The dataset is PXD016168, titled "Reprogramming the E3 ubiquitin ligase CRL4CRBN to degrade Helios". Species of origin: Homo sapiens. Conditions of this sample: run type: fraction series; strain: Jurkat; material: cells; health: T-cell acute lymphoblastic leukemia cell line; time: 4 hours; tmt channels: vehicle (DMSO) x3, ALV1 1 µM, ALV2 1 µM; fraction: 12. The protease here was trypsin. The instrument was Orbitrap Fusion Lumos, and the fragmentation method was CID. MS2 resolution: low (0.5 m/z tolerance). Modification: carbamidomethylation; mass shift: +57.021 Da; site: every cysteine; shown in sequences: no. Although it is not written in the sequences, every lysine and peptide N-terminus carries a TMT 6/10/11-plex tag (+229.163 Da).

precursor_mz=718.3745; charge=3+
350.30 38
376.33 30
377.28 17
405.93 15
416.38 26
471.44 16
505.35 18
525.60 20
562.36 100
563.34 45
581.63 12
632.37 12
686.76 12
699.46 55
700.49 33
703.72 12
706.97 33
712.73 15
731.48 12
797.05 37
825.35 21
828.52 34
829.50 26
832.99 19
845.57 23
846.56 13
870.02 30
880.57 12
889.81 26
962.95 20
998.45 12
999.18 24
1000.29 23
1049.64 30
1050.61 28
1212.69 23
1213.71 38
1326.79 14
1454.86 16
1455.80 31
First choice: SWEVNFGYIEHGEK
Certainty: firm, 99%
Not ruled out: none
Precursor mass error: +1.0 ppm | Backbone bonds with an ion: 11 of 13 | From protein: Protein FRA10AC1 (FRA10AC1, Q70Z53) | Order taken from the database: S1-E3
Fragment ions: 376.33 (y1), 505.35 (y2), 562.36 (y3), 699.46 (y4), 350.30 (y4++), 828.52 (y5), 471.44 (y6++), 581.63 (y8++), 632.37 (b3), 731.48 (b4), 845.57 (b5), 1049.64 (b7), 525.60 (b7++), 1212.69 (b8), 1454.86 (b10), 889.81 (b13++), 880.57 (b13-H2O++), 712.73 (precursor-H2O+++), 563.34 (y3 isotope), 846.56 (b5 isotope)